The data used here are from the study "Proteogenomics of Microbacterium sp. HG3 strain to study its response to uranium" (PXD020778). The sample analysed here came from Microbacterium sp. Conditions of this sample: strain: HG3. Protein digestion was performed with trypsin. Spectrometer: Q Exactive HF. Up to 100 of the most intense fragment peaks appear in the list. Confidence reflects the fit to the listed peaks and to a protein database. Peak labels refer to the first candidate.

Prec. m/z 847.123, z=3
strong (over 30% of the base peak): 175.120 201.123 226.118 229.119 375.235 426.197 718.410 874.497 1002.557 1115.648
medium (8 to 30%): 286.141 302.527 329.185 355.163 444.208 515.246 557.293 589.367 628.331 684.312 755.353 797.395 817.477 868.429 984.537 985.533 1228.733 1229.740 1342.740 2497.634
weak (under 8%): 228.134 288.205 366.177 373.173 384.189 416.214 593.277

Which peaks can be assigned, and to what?
175.12: y(1)+
201.12: a(2)+
226.12: int(PQ)
228.13: int(NL)
229.12: b(2)+
286.14: b(3)+
288.21: y(2)+
329.19: int(LGSA)
355.16: b(4)-H2O+
373.17: b(4)+
375.24: y(3)+
384.19: int(APQS)
416.21: a(5)+
426.20: b(5)-H2O+
444.21: b(5)+
557.29: b(6)+
589.37: y(5)+
628.33: b(7)+
684.31: int(PQSAWN)
718.41: y(6)+
817.48: y(7)+
874.50: y(8)+
984.54: y(9)-H2O+
985.53: y(9)-NH3+
1002.56: y(9)+
1115.65: y(10)+
1228.73: y(11)+
1229.74: y(11)+ isotope

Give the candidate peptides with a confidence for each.
DLGSAIAPQSAWNLIQGVETLSLR, near certain, 99%